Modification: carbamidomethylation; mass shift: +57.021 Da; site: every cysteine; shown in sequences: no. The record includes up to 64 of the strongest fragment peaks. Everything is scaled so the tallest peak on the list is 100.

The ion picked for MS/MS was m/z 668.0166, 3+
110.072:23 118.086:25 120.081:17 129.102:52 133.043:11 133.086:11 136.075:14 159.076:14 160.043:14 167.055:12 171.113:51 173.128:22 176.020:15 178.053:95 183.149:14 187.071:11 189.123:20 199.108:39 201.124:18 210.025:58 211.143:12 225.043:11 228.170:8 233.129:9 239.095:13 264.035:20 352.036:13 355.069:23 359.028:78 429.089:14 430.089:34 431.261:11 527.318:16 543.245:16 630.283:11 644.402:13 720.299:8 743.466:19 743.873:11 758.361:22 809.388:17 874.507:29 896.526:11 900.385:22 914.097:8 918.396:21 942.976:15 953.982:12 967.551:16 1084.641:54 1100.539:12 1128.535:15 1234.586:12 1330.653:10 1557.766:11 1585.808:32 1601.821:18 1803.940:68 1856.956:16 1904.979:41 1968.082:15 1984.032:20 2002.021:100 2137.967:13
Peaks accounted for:
* 118.09 = y1 +V
* 189.12 = y2 +A
* 644.40 = y6
* 743.47 = y7 +V
* 874.51 = y8 +M
* 1084.64 = y10 +PL
* 1803.94 = y17
* 1904.98 = y18 +T
* 199.11 = b2 +PT
* 543.25 = b6
* 758.36 = b8 +SK
* 918.40 = b9 +C
* 1128.54 = b11 +PL
* 743.87 = b14++ +MVK
* 1585.81 = b15 +V
* 942.98 = b18++ +LDA
* 900.39 = b9-H2O
* 171.11 = a2
* 1100.54 = a11
* 133.04 = imm C(cam)
Peptide call: PTGTGESKCPLMVKVLDAV (near certain)
Molecular formula: C86H148N22O28S2
Calculated monoisotopic mass: 2001.0275 Da
Share of listed intensity explained: 36%
From protein: Transthyretin (TTR, P02766)
Protein positions: 22-40
Species: Homo sapiens

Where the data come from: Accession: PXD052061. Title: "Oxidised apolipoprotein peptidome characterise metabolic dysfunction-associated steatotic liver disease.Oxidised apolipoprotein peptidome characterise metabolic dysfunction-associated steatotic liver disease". Source organism: Homo sapiens. Experimental condition: material: serum. Enzyme: none (no digestion step). These spectra were measured on Q Exactive.